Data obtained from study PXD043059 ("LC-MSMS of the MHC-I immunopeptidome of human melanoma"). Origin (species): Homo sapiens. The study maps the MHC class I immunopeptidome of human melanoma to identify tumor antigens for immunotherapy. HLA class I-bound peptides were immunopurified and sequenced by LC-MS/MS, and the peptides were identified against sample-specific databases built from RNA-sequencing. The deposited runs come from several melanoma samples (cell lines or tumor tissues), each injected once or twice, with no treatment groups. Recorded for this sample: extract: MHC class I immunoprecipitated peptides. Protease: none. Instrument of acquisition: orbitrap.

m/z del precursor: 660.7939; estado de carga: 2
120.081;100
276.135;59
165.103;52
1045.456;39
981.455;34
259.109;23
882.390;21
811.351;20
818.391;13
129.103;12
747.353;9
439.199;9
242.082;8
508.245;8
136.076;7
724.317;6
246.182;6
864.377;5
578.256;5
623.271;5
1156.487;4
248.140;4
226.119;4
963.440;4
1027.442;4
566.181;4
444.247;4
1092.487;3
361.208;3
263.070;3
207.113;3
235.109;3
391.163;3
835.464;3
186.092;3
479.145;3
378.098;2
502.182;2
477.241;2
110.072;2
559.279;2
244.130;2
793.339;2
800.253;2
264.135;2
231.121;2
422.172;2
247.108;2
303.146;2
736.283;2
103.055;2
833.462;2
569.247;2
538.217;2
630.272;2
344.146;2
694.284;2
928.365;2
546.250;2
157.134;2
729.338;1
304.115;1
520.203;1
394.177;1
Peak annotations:
246.18	y2 +KV
361.21	y3 +D
508.25	y4 +M(ox)
623.27	y5 +D
724.32	y6 +T
811.35	y7 +S
882.39	y8 +A
1045.46	y9 +Y
276.14	b2 +FQ
439.20	b3 +Y
444.25	y4-CH4SO
747.35	y7-CH4SO
793.34	y7-H2O
818.39	y8-CH4SO
864.38	y8-H2O
981.46	y9-CH4SO
1027.44	y9-H2O
1156.49	y10-NH3
578.26	y10-H2O²⁺
259.11	b2-NH3
422.17	b3-NH3
248.14	a2
207.11	internal YA-CO
235.11	internal YA
244.13	internal DK
263.07	internal DM(ox)
304.12	internal STD
378.10	internal DM(ox)D
391.16	internal M(ox)DK
479.15	internal TDM(ox)D
120.08	imm. F
136.08	imm. Y
Ranking:
1. FQYASTDM(ox)DKV: 99%
Molecular formula: C57H85N13O21S
Theoretical neutral mass: 1319.5704 Da
Precursor error: +2.2 ppm
Bond coverage: 8 of 10
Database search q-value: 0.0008
Observed mass: 1319.573 Da
Residues whose order the peaks leave open: F1-Q2, K10-V11